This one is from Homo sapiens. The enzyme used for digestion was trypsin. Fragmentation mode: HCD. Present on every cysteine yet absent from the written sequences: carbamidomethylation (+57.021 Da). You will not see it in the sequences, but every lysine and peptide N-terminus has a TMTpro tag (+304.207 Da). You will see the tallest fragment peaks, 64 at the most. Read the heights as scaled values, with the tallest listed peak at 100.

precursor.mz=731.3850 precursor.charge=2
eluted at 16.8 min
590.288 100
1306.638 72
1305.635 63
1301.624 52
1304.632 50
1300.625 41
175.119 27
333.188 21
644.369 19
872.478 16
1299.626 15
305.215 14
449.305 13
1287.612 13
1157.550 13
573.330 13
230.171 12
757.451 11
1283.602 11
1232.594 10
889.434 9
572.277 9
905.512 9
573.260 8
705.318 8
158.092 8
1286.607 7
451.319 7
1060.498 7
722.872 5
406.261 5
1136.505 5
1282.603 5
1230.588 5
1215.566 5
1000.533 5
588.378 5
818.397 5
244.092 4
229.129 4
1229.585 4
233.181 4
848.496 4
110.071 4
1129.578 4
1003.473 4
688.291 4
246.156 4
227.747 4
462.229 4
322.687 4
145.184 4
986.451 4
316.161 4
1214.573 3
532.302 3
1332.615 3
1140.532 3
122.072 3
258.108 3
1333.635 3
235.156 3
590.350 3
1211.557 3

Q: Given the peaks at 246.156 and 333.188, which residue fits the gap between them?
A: Difference 87.032, in line with serine (S) (residue mass 87.032).

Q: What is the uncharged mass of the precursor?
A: 1460.755 Da. Working: subtract the proton mass 1.00728 from the m/z, then multiply by 2.

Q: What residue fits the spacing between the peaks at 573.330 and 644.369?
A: A gap of 71.039 fits alanine (A), residue mass 71.037.

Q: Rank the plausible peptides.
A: {"PGNALDQESAR": 0.99}

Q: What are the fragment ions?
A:
m/z 175.119: y1
m/z 246.156: y2
m/z 333.188: y3
m/z 462.229: y4
m/z 590.288: y5
m/z 705.318: y6
m/z 818.397: y7
m/z 889.434: y8
m/z 1003.473: y9
m/z 1060.498: y10
m/z 573.330: b3
m/z 644.369: b4
m/z 757.451: b5
m/z 872.478: b6
m/z 1000.533: b7
m/z 1129.578: b8
m/z 158.092: y1-17
m/z 229.129: y2-17
m/z 316.161: y3-17
m/z 572.277: y5-18
m/z 573.260: y5-17
m/z 688.291: y6-17
m/z 986.451: y9-17
m/z 722.872: p-17^2
m/z 305.215: whole tag

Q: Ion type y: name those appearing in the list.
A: y1, y2, y3, y4, y5, y6, y7, y8, y9 and y10.